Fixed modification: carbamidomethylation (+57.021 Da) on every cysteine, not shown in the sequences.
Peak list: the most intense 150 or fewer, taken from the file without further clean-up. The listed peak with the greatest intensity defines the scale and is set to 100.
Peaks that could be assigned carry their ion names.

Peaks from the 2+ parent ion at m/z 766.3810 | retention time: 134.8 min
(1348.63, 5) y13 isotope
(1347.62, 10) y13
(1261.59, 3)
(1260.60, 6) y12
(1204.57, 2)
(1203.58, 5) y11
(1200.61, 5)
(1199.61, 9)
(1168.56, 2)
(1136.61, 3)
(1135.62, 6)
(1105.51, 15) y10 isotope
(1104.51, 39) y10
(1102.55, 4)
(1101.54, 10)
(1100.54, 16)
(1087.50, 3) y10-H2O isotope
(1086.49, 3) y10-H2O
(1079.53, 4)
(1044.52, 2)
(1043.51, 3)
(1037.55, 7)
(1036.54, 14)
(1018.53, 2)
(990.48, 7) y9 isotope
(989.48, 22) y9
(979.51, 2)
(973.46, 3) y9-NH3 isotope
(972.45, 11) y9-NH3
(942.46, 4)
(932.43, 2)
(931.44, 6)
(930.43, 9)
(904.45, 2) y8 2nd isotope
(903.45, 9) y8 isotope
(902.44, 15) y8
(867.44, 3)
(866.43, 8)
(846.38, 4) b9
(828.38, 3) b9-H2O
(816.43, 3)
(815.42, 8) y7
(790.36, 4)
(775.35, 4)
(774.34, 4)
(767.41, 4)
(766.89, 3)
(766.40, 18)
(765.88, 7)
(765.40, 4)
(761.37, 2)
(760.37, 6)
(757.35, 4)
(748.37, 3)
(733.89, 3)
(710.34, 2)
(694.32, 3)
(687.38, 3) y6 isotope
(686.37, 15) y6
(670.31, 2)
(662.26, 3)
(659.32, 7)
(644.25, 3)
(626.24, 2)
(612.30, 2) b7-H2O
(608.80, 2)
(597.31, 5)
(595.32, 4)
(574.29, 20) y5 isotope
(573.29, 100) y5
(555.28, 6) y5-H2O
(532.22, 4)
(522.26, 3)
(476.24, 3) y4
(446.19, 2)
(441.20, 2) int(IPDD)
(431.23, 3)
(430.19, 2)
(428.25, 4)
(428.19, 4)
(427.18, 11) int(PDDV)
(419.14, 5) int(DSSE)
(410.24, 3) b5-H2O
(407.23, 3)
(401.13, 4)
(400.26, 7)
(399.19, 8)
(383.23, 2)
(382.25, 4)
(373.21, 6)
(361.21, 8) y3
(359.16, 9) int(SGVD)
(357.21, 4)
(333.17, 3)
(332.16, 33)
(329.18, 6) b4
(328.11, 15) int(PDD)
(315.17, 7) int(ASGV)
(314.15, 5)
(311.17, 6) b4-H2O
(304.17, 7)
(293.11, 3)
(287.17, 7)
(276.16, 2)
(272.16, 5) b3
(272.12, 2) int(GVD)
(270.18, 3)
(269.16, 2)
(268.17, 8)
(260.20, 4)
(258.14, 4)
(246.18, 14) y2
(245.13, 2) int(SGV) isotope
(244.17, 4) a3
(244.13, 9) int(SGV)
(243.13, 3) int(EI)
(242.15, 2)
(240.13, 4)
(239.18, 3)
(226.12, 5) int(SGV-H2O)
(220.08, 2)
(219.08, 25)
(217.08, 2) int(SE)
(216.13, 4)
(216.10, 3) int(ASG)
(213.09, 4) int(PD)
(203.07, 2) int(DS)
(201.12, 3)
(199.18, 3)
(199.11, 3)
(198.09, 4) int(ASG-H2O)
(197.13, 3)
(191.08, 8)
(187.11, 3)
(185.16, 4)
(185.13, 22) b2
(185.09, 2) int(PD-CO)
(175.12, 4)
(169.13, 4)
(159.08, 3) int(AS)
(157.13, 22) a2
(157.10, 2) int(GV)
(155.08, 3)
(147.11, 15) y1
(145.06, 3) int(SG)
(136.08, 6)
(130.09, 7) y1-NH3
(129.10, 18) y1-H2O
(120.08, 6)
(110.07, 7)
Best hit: LASGVDSSEIPDDVK
Probability correct: 0.99
PTMs: none
Formula: C64H106N16O27
Monoisotopic mass: 1530.7413 Da
Precursor error: +4.0 ppm
Matched intensity: 54%
Backbone bonds with an ion: 13 of 14
From protein: non-specific serine/threonine protein kinase (oxsr1a, A5PLJ7)
Protein's organism: Danio rerio
Measured neutral mass: 1530.747 Da
Looks chimeric with: M(ox)ALVGLGVDHDM(ox)LK (2+), giving 219.08 -> b2 | 260.20 -> y2 | 332.16 -> b3 | 407.23 -> y3 | 431.23 -> b4 | 522.26 -> y4 | 659.32 -> y5 | 774.34 -> y6 | 930.43 -> y8 | 1100.54 -> y10 | 1199.61 -> y11

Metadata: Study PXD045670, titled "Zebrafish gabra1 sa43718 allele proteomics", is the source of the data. Taxon: Danio rerio. Sample details: material: whole brain homogenate. enzyme=trypsin. What were the spectra measured on? Q Exactive.